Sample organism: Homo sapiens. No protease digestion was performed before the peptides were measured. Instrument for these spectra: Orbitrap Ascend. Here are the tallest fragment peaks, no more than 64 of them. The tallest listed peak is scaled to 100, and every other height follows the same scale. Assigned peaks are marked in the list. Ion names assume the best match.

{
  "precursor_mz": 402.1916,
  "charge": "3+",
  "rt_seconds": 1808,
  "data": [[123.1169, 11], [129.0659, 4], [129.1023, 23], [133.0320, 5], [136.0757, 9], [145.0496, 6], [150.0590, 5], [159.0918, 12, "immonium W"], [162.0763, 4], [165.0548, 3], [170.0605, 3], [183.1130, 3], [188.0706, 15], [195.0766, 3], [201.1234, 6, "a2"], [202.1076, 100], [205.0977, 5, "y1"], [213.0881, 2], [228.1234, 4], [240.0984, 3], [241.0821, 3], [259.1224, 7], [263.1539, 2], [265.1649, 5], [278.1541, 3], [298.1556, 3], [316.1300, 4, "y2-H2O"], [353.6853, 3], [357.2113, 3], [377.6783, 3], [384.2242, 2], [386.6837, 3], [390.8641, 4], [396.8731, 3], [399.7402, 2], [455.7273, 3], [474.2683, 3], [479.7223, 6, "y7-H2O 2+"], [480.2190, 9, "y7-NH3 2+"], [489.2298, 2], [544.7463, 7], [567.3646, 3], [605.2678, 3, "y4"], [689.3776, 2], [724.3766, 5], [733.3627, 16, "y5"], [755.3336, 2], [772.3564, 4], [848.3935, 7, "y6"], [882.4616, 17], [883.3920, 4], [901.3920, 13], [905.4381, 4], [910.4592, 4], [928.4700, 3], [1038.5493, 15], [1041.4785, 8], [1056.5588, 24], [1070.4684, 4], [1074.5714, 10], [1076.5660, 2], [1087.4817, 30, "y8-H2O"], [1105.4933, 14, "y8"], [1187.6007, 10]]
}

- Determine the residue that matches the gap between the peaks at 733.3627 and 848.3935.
  Observed 115.0308, residue mass 115.0269, matched to aspartate (D).

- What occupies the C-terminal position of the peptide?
  The residue is tryptophan (W).

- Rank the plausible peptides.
  VEQDKRDEW, 99%

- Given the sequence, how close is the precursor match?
  The expected m/z is 402.1913, making the error +0.8 ppm.

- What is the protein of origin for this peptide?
  Constitutive coactivator of peroxisome proliferator-activated receptor gamma (FAM120B, Q96EK7), residues 93 to 101.

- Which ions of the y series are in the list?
  y1, y4, y5, y6 and y8.